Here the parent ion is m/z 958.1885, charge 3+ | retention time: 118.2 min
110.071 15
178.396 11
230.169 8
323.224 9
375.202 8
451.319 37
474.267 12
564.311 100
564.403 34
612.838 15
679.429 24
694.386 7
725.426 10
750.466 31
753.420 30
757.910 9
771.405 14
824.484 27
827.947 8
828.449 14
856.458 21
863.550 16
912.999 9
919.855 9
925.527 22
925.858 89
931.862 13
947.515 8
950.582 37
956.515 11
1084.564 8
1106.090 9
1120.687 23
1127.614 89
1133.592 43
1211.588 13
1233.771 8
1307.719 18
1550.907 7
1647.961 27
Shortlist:
1. (+304.21)-YREPPPT(+79.97)PPGYLGISLADLK(+304.21)	0.99
Modifications: a TMTpro tag on the N-terminus, phosphorylation on T7 and a TMTpro tag on K20; Elemental formula: C118[13C]14H209N26[15N]4O38P; Mass error: +0.1 ppm; Share of listed intensity explained: 70%; Cleavages seen: 12 of 19; Protein: Rap guanine nucleotide exchange factor 6 (RAPGEF6, Q8TEU7); Residues: 1501-1520; Residues whose order the peaks leave open: Y1-E3, P6-T7, P9-Y11, G13-I14
Fragment annotation: b7-H3PO4++ (564.311) | b7-H3PO4 (1127.614) | y6 (950.582) | y1 (451.319) | y2 (564.403) | y4 (750.466) | b3 (753.420) | y13++ (824.484) | y13 (1647.961) | y3 (679.429) | y8 (1120.687) | parent-H3PO4+++ (925.527) | b13-H3PO4++ (856.458) | y5 (863.550) | b8-H3PO4++ (612.838) | b12-H3PO4++ isotope (828.449) | b11-H3PO4++ (771.405) | b5++ (474.267) | b15-H3PO4++ (956.515) | a3 (725.426) | b14-H3PO4++ (912.999) | b18-H3PO4++ (1106.090) | b12-H3PO4++ (827.947) | y9 (1233.771) | y12 (1550.907)

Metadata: The biological material was derived from Homo sapiens. Sample conditions: extract: phosphopeptide enrichment (Fe-NTA). The protein sample was treated with trypsin for digestion. The instrument in this experiment was Orbitrap Fusion Lumos; ions were fragmented by HCD.